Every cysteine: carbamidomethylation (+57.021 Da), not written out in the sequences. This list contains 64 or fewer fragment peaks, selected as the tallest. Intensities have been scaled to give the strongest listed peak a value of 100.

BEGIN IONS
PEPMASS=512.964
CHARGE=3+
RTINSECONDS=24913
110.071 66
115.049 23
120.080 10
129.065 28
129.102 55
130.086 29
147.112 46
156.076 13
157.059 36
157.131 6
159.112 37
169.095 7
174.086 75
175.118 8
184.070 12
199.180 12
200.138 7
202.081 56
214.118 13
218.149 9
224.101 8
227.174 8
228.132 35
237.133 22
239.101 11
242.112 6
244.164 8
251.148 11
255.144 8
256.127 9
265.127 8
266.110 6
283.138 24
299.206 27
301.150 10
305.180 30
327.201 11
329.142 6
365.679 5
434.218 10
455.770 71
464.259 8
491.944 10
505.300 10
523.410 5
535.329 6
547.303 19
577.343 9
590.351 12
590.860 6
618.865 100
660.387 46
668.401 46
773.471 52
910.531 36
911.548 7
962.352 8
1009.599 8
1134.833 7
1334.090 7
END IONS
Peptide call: NSVGGLVHLLLESAK [secure]
Modified residues: none; Elemental formula: C68H117N19O21; Theoretical neutral mass: 1535.8671 Da; Share of listed intensity explained: 75%; Bond coverage: 12 of 14; From protein: COMM domain-containing protein (TRIADDRAFT_52168, B3RLY5); Protein positions: 34-48; Residues the ladder does not order: N1-S2, G5-L6
Marked peaks:
| m/z | ion |
|---|---|
| 147.112 | y1 |
| 218.149 | y2 |
| 305.180 | y3 |
| 434.218 | y4 |
| 547.303 | y5 |
| 660.387 | y6 |
| 773.471 | y7 |
| 910.531 | y8 |
| 455.770 | y8^2+ |
| 1009.599 | y9 |
| 505.300 | y9^2+ |
| 590.351 | y11^2+ |
| 618.865 | y12^2+ |
| 668.401 | y13^2+ |
| 202.081 | b2 |
| 301.150 | b3 |
| 129.102 | y1-18 |
| 130.086 | y1-17 |
| 200.138 | y2-18 |
| 184.070 | b2-18 |
| 283.138 | b3-18 |
| 174.086 | a2 |
| 115.049 | internal GG |
| 199.180 | internal LL-28 |
| 214.118 | internal VGG |
| 227.174 | internal LL |
| 228.132 | internal GGL |
| 237.133 | internal VH |
| 251.148 | internal HL |
| 327.201 | internal VGGL |
| 110.071 | imm. H |

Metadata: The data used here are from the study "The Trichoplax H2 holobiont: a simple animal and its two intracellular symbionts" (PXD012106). This one is from Trichoplax sp. H2. Sample details: material: whole animals. The protein sample was treated with trypsin for digestion. Measured on Q Exactive (HCD).